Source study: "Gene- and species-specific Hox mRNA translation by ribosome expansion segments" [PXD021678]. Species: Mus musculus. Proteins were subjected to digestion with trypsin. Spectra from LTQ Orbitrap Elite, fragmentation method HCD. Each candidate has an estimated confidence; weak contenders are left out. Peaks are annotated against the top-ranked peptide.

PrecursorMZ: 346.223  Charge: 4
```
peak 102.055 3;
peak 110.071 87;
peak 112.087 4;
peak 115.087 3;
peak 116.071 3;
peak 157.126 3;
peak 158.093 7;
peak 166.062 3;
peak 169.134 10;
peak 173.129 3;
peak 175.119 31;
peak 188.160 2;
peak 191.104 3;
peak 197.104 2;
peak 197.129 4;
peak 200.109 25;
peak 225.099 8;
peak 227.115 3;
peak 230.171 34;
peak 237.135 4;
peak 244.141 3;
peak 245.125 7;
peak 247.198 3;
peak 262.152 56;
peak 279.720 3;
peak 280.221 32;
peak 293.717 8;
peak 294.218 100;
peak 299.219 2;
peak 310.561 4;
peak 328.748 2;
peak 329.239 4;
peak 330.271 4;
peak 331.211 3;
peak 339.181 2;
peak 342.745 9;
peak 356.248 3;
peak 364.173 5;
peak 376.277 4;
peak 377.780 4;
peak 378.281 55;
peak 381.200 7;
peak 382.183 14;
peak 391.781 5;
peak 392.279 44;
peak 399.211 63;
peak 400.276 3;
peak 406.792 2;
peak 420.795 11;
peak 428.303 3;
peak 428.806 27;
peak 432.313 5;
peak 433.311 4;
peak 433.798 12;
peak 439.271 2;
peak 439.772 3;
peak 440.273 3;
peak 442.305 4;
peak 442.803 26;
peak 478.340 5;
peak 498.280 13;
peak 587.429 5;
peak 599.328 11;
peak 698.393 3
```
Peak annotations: 175.119 [y1 +R], 262.152 [y2 +S], 399.211 [y3 +H], 200.109 [y3²⁺], 498.280 [y4 +V], 599.328 [y5 +T], 698.393 [y6 +V], 587.429 [b1 +(tmt)-K(tmt)], 294.218 [b1²⁺], 342.745 [b2²⁺ +P], 392.279 [b3²⁺ +V], 442.803 [b4²⁺ +T], 158.093 [y1-NH3], 244.141 [y2-H2O], 245.125 [y2-NH3], 381.200 [y3-H2O], 382.183 [y3-NH3], 191.104 [y3-H2O²⁺], 433.798 [b4-H2O²⁺], 169.134 [PV-CO internal], 197.104 [HS-CO internal], 197.129 [PV internal], 225.099 [HS internal], 237.135 [VH internal], 110.071 [imm. H], 112.087 [imm. R-NH3], 230.171 [intact tag]
Assignment: (tmt)-K(tmt)PVTVHSR, probability 99%
Mods: a TMT 6/10/11-plex tag on the N-terminus and a TMT 6/10/11-plex tag on K1 | Calculated monoisotopic mass: 1380.8607 Da | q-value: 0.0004